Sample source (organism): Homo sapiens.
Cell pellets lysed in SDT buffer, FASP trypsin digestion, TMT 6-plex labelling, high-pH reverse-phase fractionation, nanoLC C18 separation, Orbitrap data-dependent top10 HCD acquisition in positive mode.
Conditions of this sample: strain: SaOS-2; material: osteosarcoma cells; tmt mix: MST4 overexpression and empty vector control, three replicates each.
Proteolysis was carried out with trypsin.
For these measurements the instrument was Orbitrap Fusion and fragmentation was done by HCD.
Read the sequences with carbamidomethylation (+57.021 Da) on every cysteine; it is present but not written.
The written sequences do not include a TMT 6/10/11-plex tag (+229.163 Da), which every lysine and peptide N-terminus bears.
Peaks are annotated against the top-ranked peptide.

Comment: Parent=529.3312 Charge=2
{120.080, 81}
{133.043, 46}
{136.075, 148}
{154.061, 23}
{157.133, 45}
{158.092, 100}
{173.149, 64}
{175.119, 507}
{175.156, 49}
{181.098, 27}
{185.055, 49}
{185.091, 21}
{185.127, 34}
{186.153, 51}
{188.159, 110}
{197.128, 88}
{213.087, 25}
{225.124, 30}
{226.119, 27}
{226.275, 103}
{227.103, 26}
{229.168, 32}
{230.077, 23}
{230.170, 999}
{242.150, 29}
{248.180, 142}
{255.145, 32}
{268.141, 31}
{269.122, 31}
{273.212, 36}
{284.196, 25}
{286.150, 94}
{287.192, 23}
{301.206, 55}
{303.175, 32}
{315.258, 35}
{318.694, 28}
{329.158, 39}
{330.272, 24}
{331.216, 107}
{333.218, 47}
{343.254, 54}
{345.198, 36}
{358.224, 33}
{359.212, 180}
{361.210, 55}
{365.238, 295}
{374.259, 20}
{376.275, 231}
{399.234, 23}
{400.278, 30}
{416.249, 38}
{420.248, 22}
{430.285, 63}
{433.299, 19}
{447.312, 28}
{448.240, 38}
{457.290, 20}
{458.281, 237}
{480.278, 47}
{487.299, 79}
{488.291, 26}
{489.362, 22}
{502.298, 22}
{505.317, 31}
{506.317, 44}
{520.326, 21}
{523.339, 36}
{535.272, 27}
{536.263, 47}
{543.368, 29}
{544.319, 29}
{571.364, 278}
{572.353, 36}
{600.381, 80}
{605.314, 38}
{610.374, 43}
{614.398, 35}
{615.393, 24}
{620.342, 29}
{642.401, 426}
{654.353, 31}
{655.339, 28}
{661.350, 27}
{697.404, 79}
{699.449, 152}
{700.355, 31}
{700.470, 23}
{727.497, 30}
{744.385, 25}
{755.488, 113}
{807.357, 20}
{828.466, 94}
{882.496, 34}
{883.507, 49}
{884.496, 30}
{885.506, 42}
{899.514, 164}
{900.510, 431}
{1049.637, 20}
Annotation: 158.092 y(1)-NH3+; 175.119 y(1)+; 230.170 intact tag; 284.196 int(VIA); 286.150 y(2)-NH3+; 303.175 y(2)+; 331.216 a(1)+; 359.212 b(1)+; 399.234 y(3)-NH3+; 430.285 a(2)+; 458.281 b(2)+; 487.299 y(4)+; 520.326 precursor-H2O++; 543.368 a(3)+; 571.364 b(3)+; 600.381 y(5)+; 642.401 b(4)+; 699.449 y(6)+; 755.488 b(5)+
Proposed sequence: EVIALQR, 98%
Mods: only the fixed ones; Formula: C44[13C]4H85N12[15N]O13; Cleavages seen: 6 of 6; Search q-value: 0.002; Organism: Homo sapiens; Measured neutral mass: 1056.648 Da; Residues the ladder does not order: none